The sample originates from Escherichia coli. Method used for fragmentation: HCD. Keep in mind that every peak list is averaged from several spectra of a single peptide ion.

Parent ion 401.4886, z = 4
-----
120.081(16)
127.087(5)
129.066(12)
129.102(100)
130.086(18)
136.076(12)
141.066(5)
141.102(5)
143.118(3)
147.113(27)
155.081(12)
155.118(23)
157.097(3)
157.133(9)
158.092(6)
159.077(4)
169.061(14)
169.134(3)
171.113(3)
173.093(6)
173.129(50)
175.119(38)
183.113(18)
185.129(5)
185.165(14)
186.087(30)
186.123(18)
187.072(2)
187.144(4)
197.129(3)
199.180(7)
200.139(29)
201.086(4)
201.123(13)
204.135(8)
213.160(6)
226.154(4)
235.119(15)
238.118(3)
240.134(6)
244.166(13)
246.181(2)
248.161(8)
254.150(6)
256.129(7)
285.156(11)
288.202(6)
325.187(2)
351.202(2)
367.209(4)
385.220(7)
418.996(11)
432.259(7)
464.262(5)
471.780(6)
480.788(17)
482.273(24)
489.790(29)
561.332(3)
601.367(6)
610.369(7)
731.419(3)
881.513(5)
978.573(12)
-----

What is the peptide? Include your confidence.
GQVLAK[+27.9949]PGTIKPHTK (confident)

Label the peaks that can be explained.
- y1 +K, 147.113
- y2 +T, 248.161
- y3 +H, 385.220
- y4 +P, 482.273
- y5 +K, 610.369
- y8 +GTI, 881.513
- y9 +P, 978.573
- y9++, 489.790
- b2 +GQ, 186.087
- b3 +V, 285.156
- y1-H2O, 129.102
- y1-NH3, 130.086
- y3-H2O, 367.209
- y4-H2O, 464.262
- y8-H2O++, 432.259
- y9-H2O++, 480.788
- b2-NH3, 169.061
- a2, 158.092
- internal-PGT-H2O, 238.118
- internal-PGT, 256.129
- internal-AK[+27.9949]P, 325.187

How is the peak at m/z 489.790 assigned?
m/z 489.790 represents y9++, namely the last 9 residues (PGTIKPHTK), charge 2+.

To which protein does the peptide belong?
Elongation factor Tu 2 (tufB, P0CE48), residues 290 to 304; number of other genes with the same peptide: 1.

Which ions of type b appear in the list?
b2 and b3.

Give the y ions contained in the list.
y1, y2, y3, y4, y5, y8 and y9.